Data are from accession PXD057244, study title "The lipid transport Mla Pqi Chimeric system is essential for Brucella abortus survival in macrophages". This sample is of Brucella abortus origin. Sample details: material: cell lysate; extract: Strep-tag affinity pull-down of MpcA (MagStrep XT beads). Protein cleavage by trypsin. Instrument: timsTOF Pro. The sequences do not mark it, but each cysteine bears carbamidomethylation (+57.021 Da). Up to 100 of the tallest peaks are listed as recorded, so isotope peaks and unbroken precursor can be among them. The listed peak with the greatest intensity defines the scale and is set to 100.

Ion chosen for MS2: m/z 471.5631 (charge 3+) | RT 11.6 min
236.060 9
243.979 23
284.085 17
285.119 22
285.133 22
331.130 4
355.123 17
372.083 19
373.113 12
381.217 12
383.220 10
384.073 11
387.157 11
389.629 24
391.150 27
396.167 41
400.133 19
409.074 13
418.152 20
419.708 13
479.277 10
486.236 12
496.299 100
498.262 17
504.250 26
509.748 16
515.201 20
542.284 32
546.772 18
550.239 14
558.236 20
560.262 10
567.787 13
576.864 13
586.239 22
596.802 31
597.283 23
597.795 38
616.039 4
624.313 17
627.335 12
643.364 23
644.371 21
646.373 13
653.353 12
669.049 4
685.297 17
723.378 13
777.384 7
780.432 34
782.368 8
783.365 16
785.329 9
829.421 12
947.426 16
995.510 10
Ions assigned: b3 = 331.130, y3 = 383.220, b4 = 418.152, y4-NH3 = 479.277, y4 = 496.299, y8++ = 498.262, y10-H2O++ = 596.802, y10-NH3++ = 597.283, y5 = 643.364, y6 = 780.432, y8 = 995.510
Likeliest peptide: SDQSSQHFIHAR (firm)
PTMs: none; Chemical formula: C59H89N21O20; Precursor error: +5.8 ppm; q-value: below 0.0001; Taxon: Brucella abortus; Stretches of unproven order: S1-Q3, S5-Q6, H10-R12